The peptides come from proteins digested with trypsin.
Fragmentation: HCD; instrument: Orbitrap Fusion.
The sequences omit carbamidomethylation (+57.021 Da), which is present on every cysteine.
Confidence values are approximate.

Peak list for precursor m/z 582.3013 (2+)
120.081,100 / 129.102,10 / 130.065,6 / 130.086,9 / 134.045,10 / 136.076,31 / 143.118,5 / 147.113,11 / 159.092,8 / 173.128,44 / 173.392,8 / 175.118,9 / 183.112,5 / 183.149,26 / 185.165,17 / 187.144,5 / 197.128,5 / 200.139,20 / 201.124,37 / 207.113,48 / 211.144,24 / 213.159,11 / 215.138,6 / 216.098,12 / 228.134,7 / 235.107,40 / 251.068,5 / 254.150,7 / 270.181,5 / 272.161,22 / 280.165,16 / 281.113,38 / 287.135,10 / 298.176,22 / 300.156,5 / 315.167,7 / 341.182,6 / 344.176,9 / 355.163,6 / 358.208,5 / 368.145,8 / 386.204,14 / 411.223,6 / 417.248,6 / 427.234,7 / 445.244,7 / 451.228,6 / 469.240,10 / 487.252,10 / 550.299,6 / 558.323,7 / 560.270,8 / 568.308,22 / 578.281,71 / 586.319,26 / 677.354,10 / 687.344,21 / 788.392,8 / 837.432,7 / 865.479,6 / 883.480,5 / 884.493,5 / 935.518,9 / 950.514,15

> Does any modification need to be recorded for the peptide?
None.

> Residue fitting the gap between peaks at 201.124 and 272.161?
Subtraction gives 71.037, which matches the residue mass of alanine (A) (71.037).

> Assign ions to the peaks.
[(134.045, "y1 +D"), (281.113, "y2 +F"), (368.145, "y3 +S"), (578.281, "y5 +PL"), (677.354, "y6 +V"), (201.124, "b2 +SL"), (272.161, "b3 +A"), (487.252, "b5 +SQ"), (586.319, "b6 +V"), (560.270, "y5-H2O"), (183.112, "b2-H2O"), (254.150, "b3-H2O"), (341.182, "b4-H2O"), (469.240, "b5-H2O"), (568.308, "b6-H2O"), (865.479, "b9-H2O"), (173.128, "a2"), (558.323, "a6"), (183.149, "int PL-CO"), (197.128, "int VP"), (200.139, "int QV-CO"), (207.113, "int SF-CO"), (211.144, "int PL"), (216.098, "int SQ"), (228.134, "int QV"), (235.107, "int SF"), (280.165, "int PLS-H2O"), (287.135, "int ASQ"), (298.176, "int PLS"), (315.167, "int SQV"), (386.204, "int ASQV"), (445.244, "int PLSF"), (120.081, "imm(F)")]

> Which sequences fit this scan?
1) SLASQVPLSFD, probability 99%

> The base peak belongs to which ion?
What appears at m/z 120.081 is imm(F), namely the immonium ion of phenylalanine.